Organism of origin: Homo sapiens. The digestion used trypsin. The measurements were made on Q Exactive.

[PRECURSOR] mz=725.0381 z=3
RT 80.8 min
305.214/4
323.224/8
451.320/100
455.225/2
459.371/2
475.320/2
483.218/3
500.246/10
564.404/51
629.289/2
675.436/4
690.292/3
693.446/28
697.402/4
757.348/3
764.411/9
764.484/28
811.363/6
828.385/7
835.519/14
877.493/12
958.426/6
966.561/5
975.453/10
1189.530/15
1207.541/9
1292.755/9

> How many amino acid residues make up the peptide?
17 residues.

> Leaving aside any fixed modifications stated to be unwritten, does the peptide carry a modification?
Yes. To report: a TMTpro tag on K17.

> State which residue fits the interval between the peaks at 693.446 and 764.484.
The spacing comes out at 71.038. That corresponds to alanine (A), residue mass 71.037.

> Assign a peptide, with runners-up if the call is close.
NATNVEQAFMTMAAEIK(tmtpro) (0.99)

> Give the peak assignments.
[(305.21, "cleaved tag"), (451.32, "y1"), (483.22, "b5-NH3"), (500.25, "b5"), (564.40, "y2"), (629.29, "b6"), (675.44, "y3-H2O"), (693.45, "y3"), (757.35, "b7"), (764.48, "y4"), (811.36, "b8-NH3"), (828.39, "b8"), (835.52, "y5"), (958.43, "b9-NH3"), (966.56, "y6"), (975.45, "b9"), (1189.53, "b11-H2O"), (1207.54, "b11")]

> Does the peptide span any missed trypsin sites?
The peptide contains none.